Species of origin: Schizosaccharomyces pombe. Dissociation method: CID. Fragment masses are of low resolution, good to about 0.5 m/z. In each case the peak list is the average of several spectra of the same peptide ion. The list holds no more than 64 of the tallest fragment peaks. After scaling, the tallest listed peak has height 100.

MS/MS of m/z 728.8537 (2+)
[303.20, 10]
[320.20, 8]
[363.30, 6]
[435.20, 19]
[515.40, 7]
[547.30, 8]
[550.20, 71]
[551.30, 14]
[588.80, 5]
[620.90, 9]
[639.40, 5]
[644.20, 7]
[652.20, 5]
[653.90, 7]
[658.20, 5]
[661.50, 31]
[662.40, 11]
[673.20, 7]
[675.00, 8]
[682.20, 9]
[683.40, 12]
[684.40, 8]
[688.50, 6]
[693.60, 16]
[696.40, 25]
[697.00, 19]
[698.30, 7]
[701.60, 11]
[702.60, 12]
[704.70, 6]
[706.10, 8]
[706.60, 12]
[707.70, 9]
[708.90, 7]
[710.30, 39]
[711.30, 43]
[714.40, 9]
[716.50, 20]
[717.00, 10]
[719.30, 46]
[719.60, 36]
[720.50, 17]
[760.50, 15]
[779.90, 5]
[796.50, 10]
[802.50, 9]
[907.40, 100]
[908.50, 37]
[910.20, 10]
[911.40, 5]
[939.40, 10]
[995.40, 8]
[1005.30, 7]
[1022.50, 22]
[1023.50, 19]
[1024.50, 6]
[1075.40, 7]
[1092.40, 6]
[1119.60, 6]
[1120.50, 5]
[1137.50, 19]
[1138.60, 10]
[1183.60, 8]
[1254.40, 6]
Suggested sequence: YRDDFVNLC[+57.0215]VR
Estimated confidence: 99%
Explained intensity: 48%
Backbone bonds with an ion: 8 of 10
Marked peaks: b2-NH3 (303.20), b2 (320.20), b3 (435.20), y4 (547.30), b4 (550.20), b4 13C (551.30), y5 (661.50), y5 13C (662.40), prec-H2O++ (719.60), y6 (760.50), y7 (907.40), y7 13C (908.50), a8 (995.40), y8 (1022.50), b8 (1023.50), b8 13C (1024.50), y9-H2O (1119.60), y9 (1137.50), y9 13C (1138.60), b9 (1183.60)